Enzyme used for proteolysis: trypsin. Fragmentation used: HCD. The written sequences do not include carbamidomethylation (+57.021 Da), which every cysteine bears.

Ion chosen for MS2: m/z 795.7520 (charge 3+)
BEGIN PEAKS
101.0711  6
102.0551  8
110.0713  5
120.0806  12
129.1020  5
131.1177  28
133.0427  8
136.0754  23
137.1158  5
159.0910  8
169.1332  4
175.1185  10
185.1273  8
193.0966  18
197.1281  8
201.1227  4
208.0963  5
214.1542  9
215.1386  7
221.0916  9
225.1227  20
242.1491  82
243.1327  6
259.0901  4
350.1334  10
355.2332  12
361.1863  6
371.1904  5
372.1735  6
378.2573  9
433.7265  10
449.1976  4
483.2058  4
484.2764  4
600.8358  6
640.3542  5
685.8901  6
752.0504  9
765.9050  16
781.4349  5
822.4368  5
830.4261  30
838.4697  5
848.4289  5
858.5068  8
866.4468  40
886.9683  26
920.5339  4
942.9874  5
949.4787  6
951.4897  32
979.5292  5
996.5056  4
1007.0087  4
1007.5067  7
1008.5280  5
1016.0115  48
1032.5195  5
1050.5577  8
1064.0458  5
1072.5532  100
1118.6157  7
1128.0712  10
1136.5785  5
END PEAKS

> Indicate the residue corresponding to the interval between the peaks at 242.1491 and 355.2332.
The residue matching the gap of 113.0841 is leucine or isoleucine (L/I), residue mass 113.0841.

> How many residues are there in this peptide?
20 residues.

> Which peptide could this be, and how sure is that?
IQLEEIECAVLNDREALTIR (confidence 99%)

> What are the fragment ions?
175.1185 (y1), 858.5068 (y7), 600.8358 (y10++), 685.8901 (y12++), 765.9050 (y13++), 830.4261 (y14++), 886.9683 (y15++), 951.4897 (y16++), 1016.0115 (y17++), 1072.5532 (y18++), 1136.5785 (y19++), 242.1491 (b2), 355.2332 (b3), 484.2764 (b4), 1007.0087 (y17-H2O++), 1007.5067 (y17-NH3++), 1064.0458 (y18-NH3++), 1128.0712 (y19-NH3++), 225.1227 (b2-NH3), 214.1542 (a2), 185.1273 (AL internal), 197.1281 (LT-H2O internal), 215.1386 (LT internal), 243.1327 (LE internal), 259.0901 (EE internal), 371.1904 (QLE internal), 372.1735 (LEE internal), 101.0711 (imm Q), 102.0551 (imm E), 133.0427 (imm C(cam))